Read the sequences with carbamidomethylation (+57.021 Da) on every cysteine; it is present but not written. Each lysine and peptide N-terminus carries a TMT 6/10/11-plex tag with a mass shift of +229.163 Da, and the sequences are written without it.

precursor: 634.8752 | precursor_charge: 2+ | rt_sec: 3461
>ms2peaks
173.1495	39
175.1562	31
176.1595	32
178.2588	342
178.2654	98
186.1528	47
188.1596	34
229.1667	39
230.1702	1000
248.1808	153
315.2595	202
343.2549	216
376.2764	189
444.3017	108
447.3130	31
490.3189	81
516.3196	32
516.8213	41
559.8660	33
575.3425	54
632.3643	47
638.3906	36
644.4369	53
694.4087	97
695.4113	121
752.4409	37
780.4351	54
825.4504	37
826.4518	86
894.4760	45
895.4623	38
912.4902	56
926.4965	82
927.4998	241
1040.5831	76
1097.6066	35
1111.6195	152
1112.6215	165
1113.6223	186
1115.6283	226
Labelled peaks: 230.1702 is cleaved tag | 315.2595 is a1 | 343.2549 is b1 | 376.2764 is y1 | 444.3017 is b2 | 490.3189 is y2 | 575.3425 is b3 | 632.3643 is b4 | 694.4087 is y4 | 825.4504 is y5 | 926.4965 is y6
Likeliest peptide: ITMGFNK, confident, 99%
Calculated monoisotopic mass: 1267.7364 Da
Error: -0.5 ppm
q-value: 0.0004
From protein: Very-long-chain 3-oxoacyl-CoA reductase (Hsd17b12, G3HWX8)
Protein positions: 293-299
Observed mass: 1267.736 Da

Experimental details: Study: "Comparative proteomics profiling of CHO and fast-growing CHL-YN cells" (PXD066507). In terms of species, the sample is from Cricetulus griseus. Sample details: tmt channels: CHO-K1-IgG cells, CHL-YN-IgG cells, lung tissue (triplicates); fraction: 23. Enzymatic digestion was performed using trypsin. Instrument: Orbitrap Fusion Lumos (fragmentation by HCD).